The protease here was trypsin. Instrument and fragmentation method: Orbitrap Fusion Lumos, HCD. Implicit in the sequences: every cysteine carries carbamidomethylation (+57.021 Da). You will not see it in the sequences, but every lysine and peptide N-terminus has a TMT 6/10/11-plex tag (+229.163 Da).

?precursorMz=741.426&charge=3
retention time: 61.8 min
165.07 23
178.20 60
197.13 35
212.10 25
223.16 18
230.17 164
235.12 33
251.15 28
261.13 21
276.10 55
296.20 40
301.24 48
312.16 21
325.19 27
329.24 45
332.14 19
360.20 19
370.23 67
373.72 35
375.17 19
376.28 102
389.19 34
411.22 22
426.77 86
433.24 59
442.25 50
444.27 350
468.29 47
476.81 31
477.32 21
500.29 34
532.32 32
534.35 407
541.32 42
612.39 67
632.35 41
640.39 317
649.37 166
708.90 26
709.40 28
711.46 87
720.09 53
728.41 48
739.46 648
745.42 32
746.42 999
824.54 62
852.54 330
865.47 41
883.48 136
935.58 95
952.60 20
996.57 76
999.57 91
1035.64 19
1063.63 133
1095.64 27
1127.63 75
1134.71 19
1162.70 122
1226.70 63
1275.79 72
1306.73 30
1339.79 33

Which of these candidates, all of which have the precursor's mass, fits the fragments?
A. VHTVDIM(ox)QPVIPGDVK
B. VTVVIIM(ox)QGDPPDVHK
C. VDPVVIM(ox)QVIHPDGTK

Final answer: C, VDPVVIM(ox)QVIHPDGTK.

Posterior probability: 0.99
Ion assignments: 376.28 = y1, 477.32 = y2, 534.35 = y3, 649.37 = y4, 325.19 = y4++, 746.42 = y5, 373.72 = y5++, 883.48 = y6, 442.25 = y6++, 996.57 = y7, 1095.64 = y8, 329.24 = b1, 444.27 = b2, 541.32 = b3, 640.39 = b4, 739.46 = b5, 852.54 = b6, 999.57 = b7, 1127.63 = b8, 1226.70 = b9, 1339.79 = b10, 632.35 = y4-NH3, 728.41 = y5-H2O, 865.47 = y6-H2O, 433.24 = y6-H2O++, 1306.73 = y10-CH4SO, 935.58 = b7-CH4SO, 1063.63 = b8-CH4SO, 1162.70 = b9-CH4SO, 1275.79 = b10-CH4SO, 301.24 = a1, 612.39 = a4, 711.46 = a5, 824.54 = a6, 720.09 = precursor-CH4SO+++, 197.13 = int PV, 223.16 = int IH-CO, 235.12 = int HP, 251.15 = int IH, 261.13 = int IM(ox), 276.10 = int M(ox)Q, 296.20 = int PVV, 312.16 = int DPV, 360.20 = int VIM(ox), 375.17 = int M(ox)QV, 389.19 = int IM(ox)Q, 411.22 = int DPVV, 230.17 = cleaved tag